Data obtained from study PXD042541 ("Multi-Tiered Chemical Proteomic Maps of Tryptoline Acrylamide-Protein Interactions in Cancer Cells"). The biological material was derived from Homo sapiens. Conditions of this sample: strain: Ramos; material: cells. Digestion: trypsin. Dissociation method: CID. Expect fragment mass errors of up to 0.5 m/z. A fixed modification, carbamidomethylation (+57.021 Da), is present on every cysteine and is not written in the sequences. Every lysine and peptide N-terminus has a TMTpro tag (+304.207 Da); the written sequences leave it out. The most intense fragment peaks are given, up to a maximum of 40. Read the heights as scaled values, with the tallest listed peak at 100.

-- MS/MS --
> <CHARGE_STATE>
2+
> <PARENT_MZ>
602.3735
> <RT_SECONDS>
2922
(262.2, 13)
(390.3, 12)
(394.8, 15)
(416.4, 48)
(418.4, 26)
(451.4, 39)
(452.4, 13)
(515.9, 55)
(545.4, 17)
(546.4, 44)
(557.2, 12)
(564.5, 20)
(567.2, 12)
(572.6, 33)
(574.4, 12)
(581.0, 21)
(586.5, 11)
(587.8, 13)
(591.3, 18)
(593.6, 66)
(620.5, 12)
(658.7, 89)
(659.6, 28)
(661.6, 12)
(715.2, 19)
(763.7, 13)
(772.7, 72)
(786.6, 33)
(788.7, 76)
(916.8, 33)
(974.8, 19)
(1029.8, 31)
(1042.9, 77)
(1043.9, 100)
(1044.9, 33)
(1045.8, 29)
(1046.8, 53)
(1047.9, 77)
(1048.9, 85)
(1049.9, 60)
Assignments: y3 +QLR = 416.4, y4 +E = 545.4, y5 +L = 658.7, y6 +Q = 786.6, b1 +L = 418.4, b2 +Q = 546.4, b4 +LE = 788.7, b5 +Q = 916.8, b6 +L = 1029.8, a1 = 390.3, parent-H2O 2+ = 593.6
Rank 1: LQLEQLR
Match probability: 50%
Not ruled out: IQIEQIR, probability 50%
Precursor neutral mass: 1202.732 Da